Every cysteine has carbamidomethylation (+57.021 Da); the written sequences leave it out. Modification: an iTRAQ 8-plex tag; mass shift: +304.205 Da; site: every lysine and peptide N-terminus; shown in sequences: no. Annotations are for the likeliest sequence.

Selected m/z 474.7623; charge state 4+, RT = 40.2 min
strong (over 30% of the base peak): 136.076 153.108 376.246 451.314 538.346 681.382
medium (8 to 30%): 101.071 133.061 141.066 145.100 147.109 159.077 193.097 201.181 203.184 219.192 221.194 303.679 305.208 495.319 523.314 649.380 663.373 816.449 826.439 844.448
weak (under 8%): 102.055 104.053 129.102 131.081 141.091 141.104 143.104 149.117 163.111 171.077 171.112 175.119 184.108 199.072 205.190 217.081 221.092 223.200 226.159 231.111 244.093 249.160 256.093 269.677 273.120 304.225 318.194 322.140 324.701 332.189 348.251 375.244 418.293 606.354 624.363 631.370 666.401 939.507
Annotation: 451.314 (y(1)); 226.159 (y(1) 2+); 538.346 (y(2)); 269.677 (y(2) 2+); 666.401 (y(3)); 939.507 (y(6)); 376.246 (b(1)); 523.314 (b(2)); 624.363 (b(3)); 681.382 (b(4)); 844.448 (b(5)); 649.380 (y(3)-NH3); 324.701 (y(3)-H2O 2+); 606.354 (b(3)-H2O); 663.373 (b(4)-H2O); 826.439 (b(5)-H2O); 348.251 (a(1)); 495.319 (a(2)); 816.449 (a(5)); 171.112 (int. LG); 193.097 (int. GY-CO); 199.072 (int. TD-H2O); 217.081 (int. TD); 221.092 (int. GY); 244.093 (int. DQ); 322.140 (int. TGY); 101.071 (Imm-Q); 136.076 (Imm-Y); 305.208 (intact tag)
Leading candidate: AFTGYLGTDQSK
Match probability: 0.99
Modifications: only the fixed ones; Chemical formula: C71[13C]14H134N20[15N]2O26; Bonds covered: 9 of 11; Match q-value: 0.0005; Observed mass: 1895.020 Da

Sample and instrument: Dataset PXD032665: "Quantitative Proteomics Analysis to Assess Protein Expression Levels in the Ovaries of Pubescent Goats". Sample organism: Capra hircus. Sample conditions: strain: Anhui white goat; material: ovary; itraq mix: prepubertal and pubertal ovaries. The digesting enzyme was trypsin. The mass spectrometer was Q Exactive HF.